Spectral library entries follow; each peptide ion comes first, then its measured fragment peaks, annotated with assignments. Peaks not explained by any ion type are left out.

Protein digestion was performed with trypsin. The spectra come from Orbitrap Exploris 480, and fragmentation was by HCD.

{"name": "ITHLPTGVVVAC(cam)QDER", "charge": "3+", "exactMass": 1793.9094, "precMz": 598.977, "m_z": [110.071, 133.043, 175.119, 215.139, 265.119, 304.162, 352.198, 465.282, 547.248, 707.278, 720.410, 778.314, 819.473, 877.383, 918.541, 976.453], "relInt": [87.6, 17.5, 41.6, 13.2, 78.7, 38.7, 33.7, 33.5, 20.1, 58.6, 23.4, 100.0, 60.1, 61.2, 32.8, 14.2], "annotation": ["immonium H", "immonium C(cam)", "y1", "b2", "y4-H2O++", "y2", "b3", "b4", "y4", "y5", "b7", "y6", "b8", "y7", "b9", "y8"]}
Conf.: confident, 99%